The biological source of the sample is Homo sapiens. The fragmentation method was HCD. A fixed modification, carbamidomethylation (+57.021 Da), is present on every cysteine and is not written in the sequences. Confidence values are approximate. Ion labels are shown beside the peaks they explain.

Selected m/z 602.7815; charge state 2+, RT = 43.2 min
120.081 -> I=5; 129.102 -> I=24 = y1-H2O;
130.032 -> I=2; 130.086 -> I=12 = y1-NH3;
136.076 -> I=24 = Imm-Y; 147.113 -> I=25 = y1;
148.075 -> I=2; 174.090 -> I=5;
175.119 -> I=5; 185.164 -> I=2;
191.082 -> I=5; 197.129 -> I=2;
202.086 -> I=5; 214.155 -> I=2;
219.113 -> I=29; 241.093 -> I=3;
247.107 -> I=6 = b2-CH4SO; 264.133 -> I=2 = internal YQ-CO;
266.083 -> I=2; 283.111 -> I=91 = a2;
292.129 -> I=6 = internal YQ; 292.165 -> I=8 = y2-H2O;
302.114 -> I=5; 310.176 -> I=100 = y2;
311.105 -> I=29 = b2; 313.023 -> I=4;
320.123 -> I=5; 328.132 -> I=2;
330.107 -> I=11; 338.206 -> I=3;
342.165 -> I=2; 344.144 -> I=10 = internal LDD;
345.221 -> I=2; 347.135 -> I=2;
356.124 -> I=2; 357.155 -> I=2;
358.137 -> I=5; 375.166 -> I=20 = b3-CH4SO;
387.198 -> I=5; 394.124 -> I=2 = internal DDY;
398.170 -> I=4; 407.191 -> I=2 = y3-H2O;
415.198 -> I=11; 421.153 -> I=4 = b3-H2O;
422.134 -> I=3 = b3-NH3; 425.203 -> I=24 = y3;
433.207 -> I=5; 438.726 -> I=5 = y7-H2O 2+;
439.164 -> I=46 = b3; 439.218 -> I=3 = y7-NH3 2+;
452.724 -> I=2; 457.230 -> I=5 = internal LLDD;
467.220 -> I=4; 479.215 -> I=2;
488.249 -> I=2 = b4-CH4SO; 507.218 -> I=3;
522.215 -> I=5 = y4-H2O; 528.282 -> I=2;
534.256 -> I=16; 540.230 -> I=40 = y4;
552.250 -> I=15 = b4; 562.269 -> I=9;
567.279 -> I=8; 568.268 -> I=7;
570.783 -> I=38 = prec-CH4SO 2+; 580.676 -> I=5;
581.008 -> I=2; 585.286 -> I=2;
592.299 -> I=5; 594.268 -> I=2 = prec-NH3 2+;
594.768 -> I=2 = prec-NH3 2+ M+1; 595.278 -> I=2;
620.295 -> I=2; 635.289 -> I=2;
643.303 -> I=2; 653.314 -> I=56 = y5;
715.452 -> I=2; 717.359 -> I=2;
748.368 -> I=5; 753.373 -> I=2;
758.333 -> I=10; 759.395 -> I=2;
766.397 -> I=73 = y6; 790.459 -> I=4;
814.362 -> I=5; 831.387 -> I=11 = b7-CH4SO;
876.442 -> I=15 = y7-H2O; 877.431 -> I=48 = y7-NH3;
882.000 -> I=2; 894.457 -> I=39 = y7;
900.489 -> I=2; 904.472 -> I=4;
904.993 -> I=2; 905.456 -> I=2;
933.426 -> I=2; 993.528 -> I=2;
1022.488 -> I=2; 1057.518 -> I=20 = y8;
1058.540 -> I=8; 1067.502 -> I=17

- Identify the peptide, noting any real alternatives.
  M[Oxidation]YQLLDDYK
Assignment confidence: firm, 99%
Alternatives: n/a

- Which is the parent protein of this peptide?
  Spindlin-2A (SPIN2A, Q99865), residues 174 to 182 (shared; other genes: 3).

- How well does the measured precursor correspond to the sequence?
  We calculate m/z 602.7814, so the error is +0.2 ppm.

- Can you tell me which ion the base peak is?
  m/z 310.176 is identified as y2, representing the last 2 residues (YK), charge 1+.